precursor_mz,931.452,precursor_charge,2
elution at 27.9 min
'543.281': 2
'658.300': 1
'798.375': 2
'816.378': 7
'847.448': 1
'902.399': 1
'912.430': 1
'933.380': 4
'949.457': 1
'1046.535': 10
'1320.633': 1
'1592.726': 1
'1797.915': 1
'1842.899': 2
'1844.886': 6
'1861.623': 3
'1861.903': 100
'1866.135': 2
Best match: IGVSN[+0.9840]ADSAPPEVNSFTR
Certainty: highly likely
Modifications: deamidation on N5
Monoisotopic mass: 1860.8854 Da
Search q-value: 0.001
Observed mass: 1860.889 Da
Ion assignments: 1046.535 [y9], 1592.726 [y15], 543.281 [b6], 658.300 [b7 +D], 816.378 [b9 +SA], 798.375 [b9-H2O], 1861.903 [parent]

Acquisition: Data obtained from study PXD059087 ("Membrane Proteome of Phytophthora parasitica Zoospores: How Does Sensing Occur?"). Sampled organism(s): Phytophthora nicotianae. Conditions of this sample: material: zoospore flagella membrane fraction; time: zoospore stage; medium: V8 liquid medium, then 2% water agar for 7 days, zoospores released in water; extract: membrane-enriched (Mem-PER), SDS-PAGE gel band in-gel tryptic digest. The peptides come from proteins digested with trypsin. Data were collected on timsTOF Pro.